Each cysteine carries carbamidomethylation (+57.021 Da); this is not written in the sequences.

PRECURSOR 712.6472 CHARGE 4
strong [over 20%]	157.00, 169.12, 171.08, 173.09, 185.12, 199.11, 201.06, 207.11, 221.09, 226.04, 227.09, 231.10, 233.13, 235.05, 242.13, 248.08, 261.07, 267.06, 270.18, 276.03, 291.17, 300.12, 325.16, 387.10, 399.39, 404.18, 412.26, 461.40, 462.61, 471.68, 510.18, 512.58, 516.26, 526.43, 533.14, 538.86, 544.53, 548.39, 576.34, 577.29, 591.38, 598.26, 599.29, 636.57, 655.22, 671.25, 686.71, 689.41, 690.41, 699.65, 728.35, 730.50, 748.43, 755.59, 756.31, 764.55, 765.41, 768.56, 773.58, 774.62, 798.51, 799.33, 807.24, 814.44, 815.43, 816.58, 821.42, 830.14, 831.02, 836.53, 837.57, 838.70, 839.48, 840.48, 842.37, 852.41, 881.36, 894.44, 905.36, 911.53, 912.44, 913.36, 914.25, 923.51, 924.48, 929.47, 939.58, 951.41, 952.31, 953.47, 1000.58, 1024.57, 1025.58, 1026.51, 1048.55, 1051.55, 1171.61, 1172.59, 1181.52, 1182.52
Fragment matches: a2 at 248.08, b2 at 276.03, y2 at 291.17, b3 at 404.18, y4 at 461.40, b4-H2O or b9^2 at 533.14, y5 at 576.34, y5+i at 577.29, y6 at 689.41, y6+i at 690.41, y7 at 836.53, y7+i at 837.57, b16^2 at 912.44, y8 at 923.51, y8+i at 924.48, b8 at 929.47, y9 at 1024.57, y9+i at 1025.58, b9-NH3 at 1048.55, y10 at 1171.61, y10+i at 1172.59
Top hit: QFQFGHALK[Label:13C(6)15N(2)]PQVSSIFTSFLDGLK[Label:13C(6)15N(2)]K[Label:13C(6)15N(2)] [secure]
Mods: a heavy SILAC label on K9, a heavy SILAC label on K24 and a heavy SILAC label on K25
Molecular formula: C115[13C]18H203N27[15N]6O35
Theoretical neutral mass: 2846.5545 Da
Precursor mass error: +1.8 ppm
Explained intensity: 30%
Cleavages seen: 11 of 24
Taxon: Homo sapiens
Precursor neutral mass: 2846.560 Da

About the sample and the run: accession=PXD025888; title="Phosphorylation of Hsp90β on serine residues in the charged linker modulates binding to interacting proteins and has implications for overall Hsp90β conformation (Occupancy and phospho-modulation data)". The sample analysed here came from Homo sapiens. Mass spectrometer used: Orbitrap Fusion. Fragment m/z values are accurate only to about 0.5.